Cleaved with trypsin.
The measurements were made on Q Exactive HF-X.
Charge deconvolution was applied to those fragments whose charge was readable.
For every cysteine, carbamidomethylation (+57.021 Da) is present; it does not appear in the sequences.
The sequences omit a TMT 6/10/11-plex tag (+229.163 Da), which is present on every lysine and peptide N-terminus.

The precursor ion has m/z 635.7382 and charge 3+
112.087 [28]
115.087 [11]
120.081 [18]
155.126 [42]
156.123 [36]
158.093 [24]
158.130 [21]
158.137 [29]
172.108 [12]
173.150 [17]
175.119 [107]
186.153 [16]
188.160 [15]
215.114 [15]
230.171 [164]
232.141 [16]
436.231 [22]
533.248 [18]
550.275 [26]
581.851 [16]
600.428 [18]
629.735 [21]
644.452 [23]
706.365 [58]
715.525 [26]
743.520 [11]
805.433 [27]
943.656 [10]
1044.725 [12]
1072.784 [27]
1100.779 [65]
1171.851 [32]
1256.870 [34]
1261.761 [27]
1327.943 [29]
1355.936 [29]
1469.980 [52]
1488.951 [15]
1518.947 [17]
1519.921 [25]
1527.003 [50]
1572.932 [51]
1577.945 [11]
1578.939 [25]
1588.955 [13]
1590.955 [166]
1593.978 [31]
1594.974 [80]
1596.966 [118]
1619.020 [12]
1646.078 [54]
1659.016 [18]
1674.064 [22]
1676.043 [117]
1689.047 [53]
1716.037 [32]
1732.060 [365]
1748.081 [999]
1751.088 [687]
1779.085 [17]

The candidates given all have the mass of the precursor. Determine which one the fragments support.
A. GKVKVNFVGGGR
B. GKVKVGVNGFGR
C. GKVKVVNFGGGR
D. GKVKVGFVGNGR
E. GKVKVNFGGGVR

GKVKVGVNGFGR, candidate B. Matching the b and y ions to the spectrum gives 12 for A, 18 for B, 12 for C, 13 for D and 10 for E.

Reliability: almost certain
Ions assigned:
mz,ion
112.087,imm R-NH3
120.081,imm F
158.093,y1-NH3
175.119,y1
215.114,y2-NH3
230.171,intact tag
232.141,y2
436.231,y4
533.248,y5-NH3
550.275,y5
581.851,y9++
600.428,b5++
629.735,precursor-H2O+++
644.452,b2
706.365,y7
715.525,a3
743.520,b3
805.433,y8
1072.784,a4
1100.779,b4
1256.870,b6
1261.761,y10
1327.943,a7
1355.936,b7
1469.980,b8
1527.003,b9
1619.020,y11
1646.078,a10
1674.064,b10